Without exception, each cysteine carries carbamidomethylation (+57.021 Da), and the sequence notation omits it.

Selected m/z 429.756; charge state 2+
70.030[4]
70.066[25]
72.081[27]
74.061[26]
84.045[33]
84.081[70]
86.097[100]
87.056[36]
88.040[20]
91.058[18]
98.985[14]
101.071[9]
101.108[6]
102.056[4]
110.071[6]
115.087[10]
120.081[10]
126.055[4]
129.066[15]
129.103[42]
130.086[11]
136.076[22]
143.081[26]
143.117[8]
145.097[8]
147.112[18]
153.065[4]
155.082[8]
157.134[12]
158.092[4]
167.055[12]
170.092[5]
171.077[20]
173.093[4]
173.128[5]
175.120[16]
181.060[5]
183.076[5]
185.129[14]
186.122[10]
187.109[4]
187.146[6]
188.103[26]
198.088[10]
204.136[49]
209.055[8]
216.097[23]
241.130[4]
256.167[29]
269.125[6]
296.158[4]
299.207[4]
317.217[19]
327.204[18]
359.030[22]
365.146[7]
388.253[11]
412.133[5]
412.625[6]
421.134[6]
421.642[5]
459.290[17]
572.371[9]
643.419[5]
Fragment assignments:
* 147.11 = y1 +K
* 204.14 = y2 +G
* 317.22 = y3 +I
* 388.25 = y4 +A
* 459.29 = y5 +A
* 572.37 = y6 +L
* 643.42 = y7 +A
* 216.10 = b2 +NT
* 129.10 = y1-18
* 130.09 = y1-17
* 186.12 = y2-18
* 187.11 = y2-17
* 299.21 = y3-18
* 198.09 = b2-18
* 269.13 = b3-18
* 87.06 = a1
* 188.10 = a2
* 256.17 = ALA internal
* 327.20 = ALAA internal
* 74.06 = Imm-T
* 84.08 = Imm-K-17
* 86.10 = Imm-L/I
* 101.11 = Imm-K
Best match: NTALAAIGK
Posterior probability: 99%
Modified residues: none
Chemical formula: C37H67N11O12
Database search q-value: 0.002
Protein: Heat shock protein, putative (Tb10.389.0880, Q388X2)
Position in protein: 696-704
Measured neutral mass: 857.497 Da
Stretches of unproven order: N1-T2

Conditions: This one is from Trypanosoma brucei. Sample conditions: material: culture supernatant (released proteins); medium: Creek's Minimal Medium without serum; time: stumpy form; extract: acetone-precipitated protein, in-gel trypsin digest. Enzymatic digestion was performed using trypsin. Instrument | Q Exactive.